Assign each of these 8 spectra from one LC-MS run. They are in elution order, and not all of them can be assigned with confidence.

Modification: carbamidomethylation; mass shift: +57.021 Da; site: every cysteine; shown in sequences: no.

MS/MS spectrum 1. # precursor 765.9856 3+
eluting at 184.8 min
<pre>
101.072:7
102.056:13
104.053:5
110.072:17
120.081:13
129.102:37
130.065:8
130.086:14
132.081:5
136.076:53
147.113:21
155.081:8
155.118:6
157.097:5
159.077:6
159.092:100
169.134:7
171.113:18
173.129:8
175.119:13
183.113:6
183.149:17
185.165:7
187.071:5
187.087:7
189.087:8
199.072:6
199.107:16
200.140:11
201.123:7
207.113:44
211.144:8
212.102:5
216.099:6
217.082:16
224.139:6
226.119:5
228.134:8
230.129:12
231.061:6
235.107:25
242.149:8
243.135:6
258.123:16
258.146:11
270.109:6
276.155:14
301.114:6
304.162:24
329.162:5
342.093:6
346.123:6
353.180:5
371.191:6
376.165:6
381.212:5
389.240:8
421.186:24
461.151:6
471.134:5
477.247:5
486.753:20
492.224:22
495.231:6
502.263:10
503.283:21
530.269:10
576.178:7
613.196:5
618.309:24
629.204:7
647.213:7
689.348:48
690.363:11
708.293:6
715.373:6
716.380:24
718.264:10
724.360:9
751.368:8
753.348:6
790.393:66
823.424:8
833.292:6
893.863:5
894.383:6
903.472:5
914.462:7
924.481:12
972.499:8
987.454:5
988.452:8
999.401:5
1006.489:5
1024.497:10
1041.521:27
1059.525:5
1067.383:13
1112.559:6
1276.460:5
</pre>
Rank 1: YAWASEEDDASS(ph)LTADNLEK with an M+1 precursor 85% / YAWASEEDDAS(ph)SLTADNLEK with an M+1 precursor 10%
Same sequence; the site is what is uncertain.
Bond coverage: 12 of 19; Stretches of unproven order: Y1-A2, S5-E6, E7-S12
Annotated peaks, taking the likeliest candidate: immonium E at 102.056, y1-H2O at 129.102, y1-NH3 at 130.086, immonium Y at 136.076, y1 at 147.113, AS internal at 159.077, immonium W at 159.092, DA internal at 187.071, SE-CO internal at 189.087, SE-H2O internal at 199.072, NL-CO internal at 200.140, a2 at 207.113, SE internal at 217.082, NL internal at 228.134, AW-CO internal at 230.129, DD internal at 231.061, b2 at 235.107, LE internal at 243.135, AW internal at 258.123, y2-H2O at 258.146, y2 at 276.155, ADN internal at 301.114, AWA internal at 329.162, SEE internal at 346.123, y3 at 389.240, b3 at 421.186, SEED internal at 461.151, y9-H3PO4++ at 486.753, b4 at 492.224, y4 at 503.283, y10-H3PO4++ at 530.269, y5 at 618.309, y6 at 689.348, b6 at 708.293, y7 at 790.393, y8 at 903.472, y9-H3PO4 at 972.499, y10-H3PO4 at 1059.525

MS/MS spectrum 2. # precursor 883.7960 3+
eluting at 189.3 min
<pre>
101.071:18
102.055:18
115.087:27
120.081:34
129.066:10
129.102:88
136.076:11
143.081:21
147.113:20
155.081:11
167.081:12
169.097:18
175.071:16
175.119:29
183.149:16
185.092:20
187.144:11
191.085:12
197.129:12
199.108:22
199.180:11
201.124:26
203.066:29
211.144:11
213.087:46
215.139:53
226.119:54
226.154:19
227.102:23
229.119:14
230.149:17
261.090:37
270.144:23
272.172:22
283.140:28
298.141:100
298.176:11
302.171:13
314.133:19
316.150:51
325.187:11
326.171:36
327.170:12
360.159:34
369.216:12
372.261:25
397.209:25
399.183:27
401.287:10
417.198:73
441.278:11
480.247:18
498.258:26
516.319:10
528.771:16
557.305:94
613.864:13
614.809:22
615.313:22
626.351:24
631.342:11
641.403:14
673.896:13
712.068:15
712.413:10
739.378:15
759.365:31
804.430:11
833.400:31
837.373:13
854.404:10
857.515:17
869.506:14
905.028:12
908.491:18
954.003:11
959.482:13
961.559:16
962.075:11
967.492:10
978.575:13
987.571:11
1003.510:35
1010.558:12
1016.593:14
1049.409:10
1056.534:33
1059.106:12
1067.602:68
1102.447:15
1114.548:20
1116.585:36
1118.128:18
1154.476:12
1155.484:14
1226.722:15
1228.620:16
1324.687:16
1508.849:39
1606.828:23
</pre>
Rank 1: DSITPDIATKPGQPLFLDSIS(ph)PKK with an M+1 precursor 95% / DSITPDIATKPGQPLFLDS(ph)ISPKK with an M+1 precursor 5%
Same sequence; the site is what is uncertain.
Bond coverage: 13 of 23; Stretches of unproven order: D1-S2, P5-D6, A8-K10, P11-Q13, P14-L15, S19-S21, P22-K23
Annotated peaks, taking the likeliest candidate: immonium Q at 101.071, immonium F at 120.081, y1-H2O at 129.102, y1 at 147.113, a2 at 175.071, b2 at 203.066, PGQ internal at 283.140, b3-H2O at 298.141, SIT internal at 302.171, TPD internal at 314.133, b3 at 316.150, PDI internal at 326.171, y3 at 372.261, PDIA internal at 397.209, b4-H2O at 399.183, b4 at 417.198, y4-H3PO4 at 441.278, PDIAT internal at 498.258, y11-H3PO4++ at 613.864, PDIATK internal at 626.351, y6-H3PO4 at 641.403, y6 at 739.378, y7-NH3 at 837.373, y7 at 854.404, y8-H3PO4 at 869.506, y17++ at 954.003, y18-H3PO4++ at 961.559, y8 at 967.492, y18++ at 1010.558, y20-H3PO4++ at 1067.602, y9 at 1114.548, y20++ at 1116.585, y21-H3PO4++ at 1118.128, y11-H3PO4 at 1226.722, b13 at 1324.687, y14-H3PO4 at 1508.849, y14 at 1606.828

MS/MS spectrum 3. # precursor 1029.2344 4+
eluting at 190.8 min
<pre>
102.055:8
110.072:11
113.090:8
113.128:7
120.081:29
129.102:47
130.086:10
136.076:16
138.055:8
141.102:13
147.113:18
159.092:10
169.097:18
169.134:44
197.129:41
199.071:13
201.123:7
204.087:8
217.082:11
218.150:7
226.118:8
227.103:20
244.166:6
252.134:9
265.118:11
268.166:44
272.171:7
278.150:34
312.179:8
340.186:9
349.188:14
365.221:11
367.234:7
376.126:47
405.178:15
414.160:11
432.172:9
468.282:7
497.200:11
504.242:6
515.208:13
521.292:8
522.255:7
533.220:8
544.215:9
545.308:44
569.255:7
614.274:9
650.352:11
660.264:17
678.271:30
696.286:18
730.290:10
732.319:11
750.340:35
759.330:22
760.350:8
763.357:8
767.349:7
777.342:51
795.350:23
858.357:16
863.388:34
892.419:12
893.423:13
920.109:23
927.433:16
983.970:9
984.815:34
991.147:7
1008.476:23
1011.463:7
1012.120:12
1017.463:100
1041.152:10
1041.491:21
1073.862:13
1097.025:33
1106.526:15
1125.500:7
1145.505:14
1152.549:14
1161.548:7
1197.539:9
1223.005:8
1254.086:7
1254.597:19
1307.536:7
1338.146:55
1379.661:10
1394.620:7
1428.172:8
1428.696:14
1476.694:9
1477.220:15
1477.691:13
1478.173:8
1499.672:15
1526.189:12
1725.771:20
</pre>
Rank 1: GSESATYVPVAPPT(ph)PAWQPEIKPEPAWHDQDETSSVK with an M+2 precursor 98%
Bond coverage: 17 of 36; Stretches of unproven order: G1-A5, P9-V10, P12-T14, P15-A16, W17-Q18, P19-E20, P23-E24, P25-W27, H28-D29, Q30-E32, T33-V36
Annotated peaks: immonium E at 102.055, immonium H at 110.072, y1-H2O at 129.102, y1-NH3 at 130.086, immonium Y at 136.076, y1 at 147.113, immonium W at 159.092, PVA internal at 268.166, PEI internal at 340.186, PVAP internal at 365.221, VPVA internal at 367.234, PPT(ph) internal at 376.126, b5-H2O at 414.160, b5 at 432.172, PEIK internal at 468.282, b6-H2O at 515.208, y5 at 521.292, b6 at 533.220, PPT(ph)PA internal at 544.215, b7-H2O at 678.271, b7 at 696.286, PPT(ph)PAW internal at 730.290, y13++ at 750.340, b8-H2O at 777.342, b8 at 795.350, y15++ at 863.388, y8 at 893.423, y16++ at 927.433, y17++ at 983.970, y26+++ at 1017.463, y27+++ at 1041.152, y27+++ isotope at 1041.491, y19++ at 1097.025, y29+++ at 1106.526, y10 at 1145.505, y20-NH3++ at 1152.549, y21++ at 1254.086, y21++ isotope at 1254.597, y23++ at 1338.146, y24-H3PO4++ at 1379.661, y25-H3PO4++ at 1428.172, y13 at 1499.672, y15 at 1725.771

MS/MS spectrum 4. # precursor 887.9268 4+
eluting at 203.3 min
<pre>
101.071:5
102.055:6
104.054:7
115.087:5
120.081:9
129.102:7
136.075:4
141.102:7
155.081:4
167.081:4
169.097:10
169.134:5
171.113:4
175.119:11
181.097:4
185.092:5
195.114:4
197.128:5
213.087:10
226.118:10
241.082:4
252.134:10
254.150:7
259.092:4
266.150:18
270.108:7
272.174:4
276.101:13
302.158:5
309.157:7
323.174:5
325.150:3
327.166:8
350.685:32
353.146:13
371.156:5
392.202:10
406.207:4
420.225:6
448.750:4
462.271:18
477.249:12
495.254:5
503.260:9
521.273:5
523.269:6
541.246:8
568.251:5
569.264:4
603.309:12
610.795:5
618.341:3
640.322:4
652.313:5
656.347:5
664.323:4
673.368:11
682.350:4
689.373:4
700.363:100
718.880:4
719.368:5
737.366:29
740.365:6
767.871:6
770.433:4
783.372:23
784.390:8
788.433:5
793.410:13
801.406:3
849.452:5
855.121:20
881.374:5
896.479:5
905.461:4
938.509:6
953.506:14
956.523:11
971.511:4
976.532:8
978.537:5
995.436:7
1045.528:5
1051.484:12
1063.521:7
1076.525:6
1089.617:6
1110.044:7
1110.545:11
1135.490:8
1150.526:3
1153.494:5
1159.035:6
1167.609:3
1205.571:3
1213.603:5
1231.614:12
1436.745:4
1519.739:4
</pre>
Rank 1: GAM(ox)PPAPVPAGTPAPPGPATMMPDGTLGLT(ph)PPTTER with an M+1 precursor 90%
Bond coverage: 11 of 35; Stretches of unproven order: G1-M3, P4-A6, P7-V8, P9-A10, G11-T12, P13-A14, P15-L27, G28-L29, P32-E35
Annotated peaks: a2 at 101.071, immonium E at 102.055, immonium M at 104.054, PA-CO internal at 141.102, PG internal at 155.081, PA internal at 169.097, PV-CO internal at 169.134, LG internal at 171.113, y1 at 175.119, PD-CO internal at 185.092, PP internal at 195.114, PV internal at 197.128, PD internal at 213.087, PAG internal at 226.118, PPG internal at 252.134, PPA internal at 266.150, PDG internal at 270.108, b3 at 276.101, y5++ at 302.158, b4-CH4SO at 309.157, APPG internal at 323.174, PAGT internal at 327.166, y6++ at 350.685, PDGT internal at 371.156, y7-H3PO4++ at 392.202, b5-CH4SO at 406.207, PAPPG internal at 420.225, y8-H3PO4++ at 448.750, PPAPV internal at 462.271, b6-CH4SO at 477.249, PAGTPA internal at 495.254, PPGPAT internal at 521.273, b6 at 541.246, y5 at 603.309, b8-CH4SO at 673.368, y6-H2O at 682.350, y6 at 700.363, y14-H3PO4++ at 718.880, b8 at 737.366, y15-H3PO4++ at 784.390, y7 at 881.374, y8-H3PO4 at 896.479, b10 at 905.461, y9-H3PO4 at 953.506, y9 at 1051.484, b12 at 1063.521, y22-H3PO4++ at 1110.044, y22-H3PO4++ isotope at 1110.545, y22-NH3++ at 1150.526, y22++ at 1159.035, b14-CH4SO at 1167.609, b14-H2O at 1213.603, b14 at 1231.614, y14-H3PO4 at 1436.745

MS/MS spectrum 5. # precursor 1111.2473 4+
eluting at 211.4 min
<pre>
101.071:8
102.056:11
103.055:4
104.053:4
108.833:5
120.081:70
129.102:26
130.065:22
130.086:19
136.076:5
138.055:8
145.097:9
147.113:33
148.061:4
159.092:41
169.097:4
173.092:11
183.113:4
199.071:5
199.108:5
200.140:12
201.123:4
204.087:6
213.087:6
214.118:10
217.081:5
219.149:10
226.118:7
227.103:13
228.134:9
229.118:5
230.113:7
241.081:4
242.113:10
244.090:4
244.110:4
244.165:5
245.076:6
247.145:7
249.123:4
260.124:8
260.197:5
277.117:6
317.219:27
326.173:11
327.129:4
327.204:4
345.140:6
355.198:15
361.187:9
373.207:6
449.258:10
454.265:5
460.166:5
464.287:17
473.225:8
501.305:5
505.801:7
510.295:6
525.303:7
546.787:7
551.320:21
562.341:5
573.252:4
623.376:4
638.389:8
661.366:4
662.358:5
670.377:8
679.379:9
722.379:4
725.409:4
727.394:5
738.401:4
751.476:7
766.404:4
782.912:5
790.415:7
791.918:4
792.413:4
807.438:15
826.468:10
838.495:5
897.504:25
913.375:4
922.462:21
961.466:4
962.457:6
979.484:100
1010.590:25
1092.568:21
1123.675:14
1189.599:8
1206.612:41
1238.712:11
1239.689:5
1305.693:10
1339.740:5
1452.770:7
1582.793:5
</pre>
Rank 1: TASIKPEVALLDTQDM(ox)ENMS(ph)DDDGWEFVNLGDQQSFGIK with an M+2 precursor 45% / TASIKPEVALLDTQDMENM(ox)S(ph)DDDGWEFVNLGDQQSFGIK with an M+2 precursor 45%
Same sequence; the site is what is uncertain.
Annotated peaks, taking the likeliest candidate: immonium Q at 101.071, immonium E at 102.056, immonium M at 104.053, immonium F at 120.081, y1-H2O at 129.102, y1-NH3 at 130.086, a2 at 145.097, y1 at 147.113, immonium W at 159.092, b2 at 173.092, SI-H2O internal at 183.113, DT-H2O internal at 199.071, PE-CO internal at 199.108, NL-CO internal at 200.140, SI internal at 201.123, VN internal at 214.118, DT internal at 217.081, FV-CO internal at 219.149, PE internal at 227.103, NL internal at 228.134, EV internal at 229.118, TQ internal at 230.113, b3-H2O at 242.113, GW internal at 244.110, FV internal at 247.145, EF-CO internal at 249.123, b3 at 260.124, y2 at 260.197, EF internal at 277.117, y3 at 317.219, PEV internal at 326.173, DTQ-H2O internal at 327.129, VNL internal at 327.204, DTQ internal at 345.140, b4-H2O at 355.198, FVN internal at 361.187, b4 at 373.207, b9++ at 449.258, KPEV internal at 454.265, DTQD internal at 460.166, y4 at 464.287, b5 at 501.305, b10++ at 505.801, PEVAL internal at 510.295, y10++ at 546.787, y5 at 551.320, b11++ at 562.341, PEVALL internal at 623.376, y6-H2O at 661.366, y6-NH3 at 662.358, b13++ at 670.377, y6 at 679.379, b14-H2O++ at 725.409, b7 at 727.394, b15-H2O++ at 782.912, y7-NH3 at 790.415, b15++ at 791.918, b15++ isotope at 792.413, y7 at 807.438, b8 at 826.468, b9 at 897.504, y8 at 922.462, y9-H2O at 961.466, y9-NH3 at 962.457, y9 at 979.484, b10 at 1010.590, y10 at 1092.568, b11 at 1123.675, y11-NH3 at 1189.599, y11 at 1206.612, b12 at 1238.712, y12 at 1305.693, b13 at 1339.740

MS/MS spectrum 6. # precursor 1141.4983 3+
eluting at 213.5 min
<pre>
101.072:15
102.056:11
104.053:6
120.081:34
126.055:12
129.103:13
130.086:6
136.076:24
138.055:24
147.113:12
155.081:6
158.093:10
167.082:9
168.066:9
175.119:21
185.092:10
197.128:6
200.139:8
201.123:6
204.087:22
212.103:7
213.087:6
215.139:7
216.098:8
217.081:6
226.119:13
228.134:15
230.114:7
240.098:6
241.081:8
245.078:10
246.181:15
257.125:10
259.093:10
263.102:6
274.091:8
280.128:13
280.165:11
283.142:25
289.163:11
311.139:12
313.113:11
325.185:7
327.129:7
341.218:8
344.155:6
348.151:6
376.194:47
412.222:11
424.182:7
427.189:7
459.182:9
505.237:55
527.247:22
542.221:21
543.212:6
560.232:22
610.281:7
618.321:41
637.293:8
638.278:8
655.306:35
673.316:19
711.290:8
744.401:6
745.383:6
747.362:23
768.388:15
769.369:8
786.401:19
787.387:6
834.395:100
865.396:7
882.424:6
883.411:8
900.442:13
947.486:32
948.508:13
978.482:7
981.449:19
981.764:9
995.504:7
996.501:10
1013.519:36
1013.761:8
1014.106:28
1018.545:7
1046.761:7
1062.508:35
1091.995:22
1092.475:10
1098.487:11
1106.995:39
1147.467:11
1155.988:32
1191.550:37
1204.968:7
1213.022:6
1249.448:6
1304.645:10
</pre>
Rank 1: DSQQTLINIPSLNDS(ph)DS(ph)EIEDISEIESNR with an M+1 precursor 45% / DSQQTLINIPS(ph)LNDSDS(ph)EIEDISEIESNR with an M+1 precursor 30% / DSQQTLINIPS(ph)LNDS(ph)DSEIEDISEIESNR with an M+1 precursor 25%
Same sequence; the site is what is uncertain.
Annotated peaks, taking the likeliest candidate: immonium Q at 101.072, immonium E at 102.056, y1-NH3 at 158.093, PS-H2O internal at 167.082, y1 at 175.119, PS internal at 185.092, TL-H2O internal at 197.128, IN-CO internal at 200.139, SL internal at 201.123, QT-H2O internal at 212.103, TL internal at 215.139, SQ internal at 216.098, SE internal at 217.081, IN internal at 228.134, QT internal at 230.114, ED internal at 245.078, QQ internal at 257.125, y2 at 289.163, b3-H2O at 313.113, NIP internal at 325.185, LIN internal at 341.218, SQQ internal at 344.155, y3 at 376.194, NIPS internal at 412.222, b4 at 459.182, y4 at 505.237, PSLND internal at 527.247, b5-H2O at 542.221, b5 at 560.232, y5 at 618.321, b6-H2O at 655.306, b6 at 673.316, y6 at 747.362, b7-H2O at 768.388, b7-NH3 at 769.369, b7 at 786.401, y7 at 834.395, b8-H2O at 882.424, b8-NH3 at 883.411, b8 at 900.442, y8 at 947.486, b9-NH3 at 996.501, b9 at 1013.519, y9 at 1062.508, y20-H3PO4++ at 1155.988, y10 at 1191.550, y20++ at 1204.968, y11 at 1304.645

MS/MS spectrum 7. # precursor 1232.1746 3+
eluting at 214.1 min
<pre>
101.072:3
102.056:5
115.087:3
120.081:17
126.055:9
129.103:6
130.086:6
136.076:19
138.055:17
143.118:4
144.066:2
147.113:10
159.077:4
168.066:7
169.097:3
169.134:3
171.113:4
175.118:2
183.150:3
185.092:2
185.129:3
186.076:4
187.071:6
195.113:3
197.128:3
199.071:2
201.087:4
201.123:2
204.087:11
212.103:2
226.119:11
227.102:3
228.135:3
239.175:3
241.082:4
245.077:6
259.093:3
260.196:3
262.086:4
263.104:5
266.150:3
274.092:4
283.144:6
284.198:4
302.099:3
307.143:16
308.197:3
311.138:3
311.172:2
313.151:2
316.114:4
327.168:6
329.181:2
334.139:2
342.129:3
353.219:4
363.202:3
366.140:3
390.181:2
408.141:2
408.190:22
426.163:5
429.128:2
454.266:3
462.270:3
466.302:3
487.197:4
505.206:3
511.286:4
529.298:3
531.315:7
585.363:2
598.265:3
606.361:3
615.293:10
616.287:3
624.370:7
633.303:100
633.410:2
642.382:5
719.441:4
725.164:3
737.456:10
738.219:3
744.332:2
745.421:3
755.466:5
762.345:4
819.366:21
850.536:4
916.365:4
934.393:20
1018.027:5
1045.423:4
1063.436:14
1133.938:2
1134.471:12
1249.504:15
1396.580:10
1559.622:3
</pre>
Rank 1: GLLGTSLLLDT(ph)VESES(ph)DDEYFDAEDGEPQTCK with an M+1 precursor 30% / GLLGTSLLLDTVES(ph)ES(ph)DDEYFDAEDGEPQTCK with an M+1 precursor 30% / GLLGTSLLLDT(ph)VES(ph)ESDDEYFDAEDGEPQTCK with an M+1 precursor 30%
Same sequence; the site is what is uncertain.
Annotated peaks, taking the likeliest candidate: immonium Q at 101.072, immonium E at 102.056, immonium F at 120.081, y1-H2O at 129.103, y1-NH3 at 130.086, immonium Y at 136.076, a2 at 143.118, y1 at 147.113, GT internal at 159.077, b2 at 171.113, DA internal at 187.071, AE internal at 201.087, SL internal at 201.123, PQ internal at 226.119, EP internal at 227.102, DE internal at 245.077, TC internal at 262.086, FD internal at 263.104, YF-CO internal at 283.144, b3 at 284.198, EDG internal at 302.099, y2 at 307.143, YF internal at 311.138, DAE internal at 316.114, PQT internal at 327.168, FDA internal at 334.139, y3-H2O at 390.181, DEY internal at 408.141, y3 at 408.190, YFD internal at 426.163, PQTC internal at 487.197, b6-H2O at 511.286, b6 at 529.298, y5-H2O at 615.293, b7-H2O at 624.370, y5 at 633.303, b7 at 642.382, b8-H2O at 737.456, y6-H2O at 744.332, b8 at 755.466, y6 at 762.345, y7 at 819.366, b9-H2O at 850.536, y8 at 934.393, y9-H2O at 1045.423, y9 at 1063.436, y10 at 1134.471, y11 at 1249.504, y12 at 1396.580, y13 at 1559.622

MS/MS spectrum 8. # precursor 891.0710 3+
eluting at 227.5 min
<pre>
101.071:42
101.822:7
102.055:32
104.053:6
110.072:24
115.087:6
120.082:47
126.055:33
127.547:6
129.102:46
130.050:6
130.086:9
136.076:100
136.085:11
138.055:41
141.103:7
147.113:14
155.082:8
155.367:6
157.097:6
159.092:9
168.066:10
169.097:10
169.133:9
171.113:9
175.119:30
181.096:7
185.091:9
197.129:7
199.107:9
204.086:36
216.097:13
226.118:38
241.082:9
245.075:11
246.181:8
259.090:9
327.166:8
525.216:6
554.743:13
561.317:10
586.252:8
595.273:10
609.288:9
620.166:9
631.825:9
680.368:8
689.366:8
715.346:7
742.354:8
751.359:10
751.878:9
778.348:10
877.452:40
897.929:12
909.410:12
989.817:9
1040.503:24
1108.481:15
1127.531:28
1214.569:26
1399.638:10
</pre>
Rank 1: KPSVS(ph)AQMQAYGQSSYSTQTWVR with an M+1 precursor 50% / KPS(ph)VSAQMQAYGQSSYSTQTWVR with an M+1 precursor 45%
Same sequence; the site is what is uncertain.
Annotated peaks, taking the likeliest candidate: immonium Q at 101.071, immonium M at 104.053, immonium Y at 136.076, b3++ at 157.097, immonium W at 159.092, y1 at 175.119, b10++ at 554.743, y4 at 561.317, b7-H3PO4 at 680.368, y5 at 689.366, b7 at 778.348, y7 at 877.452, y8 at 1040.503, b10 at 1108.481, y9 at 1127.531, y10 at 1214.569, y12 at 1399.638

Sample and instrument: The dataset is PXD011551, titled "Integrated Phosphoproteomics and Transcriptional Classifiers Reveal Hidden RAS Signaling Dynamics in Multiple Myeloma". The sample originates from Homo sapiens. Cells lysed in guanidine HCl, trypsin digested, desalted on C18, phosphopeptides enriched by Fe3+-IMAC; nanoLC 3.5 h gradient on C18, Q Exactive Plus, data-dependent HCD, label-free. The sample: health: multiple myeloma; strain: MM.1S; extract: phosphopeptide enrichment (Fe3+-IMAC). The peptides result from digestion with trypsin. Tandem mass spectra were obtained on Q Exactive Plus by means of HCD fragmentation.